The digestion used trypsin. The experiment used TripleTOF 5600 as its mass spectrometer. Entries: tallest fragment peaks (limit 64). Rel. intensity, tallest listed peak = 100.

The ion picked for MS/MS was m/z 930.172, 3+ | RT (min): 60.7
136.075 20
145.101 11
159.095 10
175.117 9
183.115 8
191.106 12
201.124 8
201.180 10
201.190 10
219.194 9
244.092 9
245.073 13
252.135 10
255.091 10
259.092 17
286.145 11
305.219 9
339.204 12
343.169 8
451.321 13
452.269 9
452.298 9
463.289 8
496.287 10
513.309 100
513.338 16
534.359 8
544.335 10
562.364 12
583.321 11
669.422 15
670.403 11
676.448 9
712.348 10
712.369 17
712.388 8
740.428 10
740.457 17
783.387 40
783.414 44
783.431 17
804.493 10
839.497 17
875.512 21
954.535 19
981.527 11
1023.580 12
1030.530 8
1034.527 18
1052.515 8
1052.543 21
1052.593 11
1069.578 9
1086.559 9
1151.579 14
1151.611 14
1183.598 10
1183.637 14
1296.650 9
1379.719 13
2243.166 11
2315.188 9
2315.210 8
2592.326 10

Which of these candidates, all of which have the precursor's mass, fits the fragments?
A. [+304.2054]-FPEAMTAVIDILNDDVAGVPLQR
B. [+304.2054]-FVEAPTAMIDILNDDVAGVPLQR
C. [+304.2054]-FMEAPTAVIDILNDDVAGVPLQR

C
How many b and y ions match? 10 for A, 9 for B and 13 for C.

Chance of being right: 0.99
Ion assignments:
- 175.117: y1
- 339.204: PLQ internal
- 496.287: y4-NH3
- 513.309: y4
- 583.321: b2
- 712.369: b3
- 740.428: y7
- 783.414: b4
- 839.497: y8
- 954.535: y9
- 1034.527: b7-H2O
- 1052.543: b7
- 1069.578: y10
- 1151.611: b8
- 1183.598: y11
- 1379.719: b10